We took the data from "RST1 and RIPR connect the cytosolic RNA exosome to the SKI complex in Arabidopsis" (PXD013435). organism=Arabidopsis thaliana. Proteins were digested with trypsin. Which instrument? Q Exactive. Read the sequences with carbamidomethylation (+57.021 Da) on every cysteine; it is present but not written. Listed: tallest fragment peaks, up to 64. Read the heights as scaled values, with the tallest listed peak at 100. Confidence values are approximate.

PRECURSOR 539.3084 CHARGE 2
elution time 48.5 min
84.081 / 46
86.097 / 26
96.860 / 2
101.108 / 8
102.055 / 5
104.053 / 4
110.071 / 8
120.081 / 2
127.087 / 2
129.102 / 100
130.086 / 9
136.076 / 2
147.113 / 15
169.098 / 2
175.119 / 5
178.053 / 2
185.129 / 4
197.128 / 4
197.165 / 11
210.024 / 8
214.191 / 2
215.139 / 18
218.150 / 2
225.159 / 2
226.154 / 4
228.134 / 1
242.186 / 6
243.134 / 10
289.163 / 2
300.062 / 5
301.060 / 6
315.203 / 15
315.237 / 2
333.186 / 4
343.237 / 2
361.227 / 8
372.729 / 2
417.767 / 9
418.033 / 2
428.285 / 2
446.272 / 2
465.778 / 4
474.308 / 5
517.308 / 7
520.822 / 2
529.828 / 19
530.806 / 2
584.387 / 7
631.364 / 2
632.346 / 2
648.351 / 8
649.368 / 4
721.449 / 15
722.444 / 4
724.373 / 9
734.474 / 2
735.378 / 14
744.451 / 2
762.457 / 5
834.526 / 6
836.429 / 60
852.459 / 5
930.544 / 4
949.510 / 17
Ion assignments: 836.429 -> y8, 84.081 -> imm(K-NH3), 86.097 -> imm(L/I), 949.510 -> y9, 735.378 -> y7, 101.108 -> a1, 648.351 -> y6, 517.308 -> y5, 242.186 -> b2, 175.119 -> y1, 333.186 -> y3, 104.053 -> imm(M), 343.237 -> b3, 632.346 -> b6, 315.237 -> a3, 225.159 -> b2-NH3, 446.272 -> y4, 214.191 -> a2
Best candidate: KITSMAIASR (confidence 99%)
Mods: none
Molecular formula: C45H84N14O14S
Explained intensity: 38%
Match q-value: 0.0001
Observed mass: 1076.602 Da
Order not shown by the fragments: A8-S9
Probably co-isolated: ELLHRIPAK (2+, m/z 538.83): 147.113 -> y1, 218.150 -> y2, 243.134 -> b2, 315.203 -> y3, 428.285 -> y4, 584.387 -> y5, 721.449 -> y6, 762.457 -> b6, 834.526 -> y7